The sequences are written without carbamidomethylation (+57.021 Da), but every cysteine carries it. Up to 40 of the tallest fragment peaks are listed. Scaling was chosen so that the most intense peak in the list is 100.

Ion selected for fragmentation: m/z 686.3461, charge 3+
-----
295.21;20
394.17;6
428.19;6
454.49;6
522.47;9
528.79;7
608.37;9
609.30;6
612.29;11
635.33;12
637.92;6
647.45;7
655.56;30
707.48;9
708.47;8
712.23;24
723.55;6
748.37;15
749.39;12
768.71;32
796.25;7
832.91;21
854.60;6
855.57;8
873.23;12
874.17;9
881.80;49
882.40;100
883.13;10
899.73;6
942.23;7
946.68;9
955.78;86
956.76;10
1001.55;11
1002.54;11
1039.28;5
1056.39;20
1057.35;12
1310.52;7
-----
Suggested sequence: IFSTYSDNQPGVLIQVFE (confidence 0.90)
PTMs: none
Molecular formula: C95H141N21O30
Precursor error: +0.6 ppm
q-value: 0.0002
From protein: Probable heat shock protein ssa2 (ssa2, O59855)
Position in protein: 425-442
Taxon: Schizosaccharomyces pombe
Neutral mass: 2056.016 Da
Order not fixed by the main ion series: I1-Y5, S6-Q9, P10-V12
Interpreted peaks: [(295.21, "y2"), (394.17, "y3"), (528.79, "b9++"), (612.29, "b5"), (635.33, "y5"), (655.56, "b12++"), (712.23, "b13++"), (748.37, "y6"), (768.71, "b14++"), (796.25, "b7-H2O"), (832.91, "b15++"), (873.23, "b16-H2O++"), (882.40, "b16++"), (946.68, "b17-H2O++"), (955.78, "b17++"), (1001.55, "y9"), (1056.39, "b9"), (1057.35, "b9 iso1")]

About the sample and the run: Sampled organism(s): Schizosaccharomyces pombe OY26. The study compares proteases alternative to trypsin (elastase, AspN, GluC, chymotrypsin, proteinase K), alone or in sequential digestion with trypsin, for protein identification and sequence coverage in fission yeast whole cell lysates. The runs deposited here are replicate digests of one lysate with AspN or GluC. Experimental condition: strain: oy26; material: whole cell lysate; extract: in-gel digest with GluC. Proteolytic enzyme: Glu-C. These are CID spectra acquired on LTQ Orbitrap Elite. MS2 resolution: low (0.5 m/z tolerance).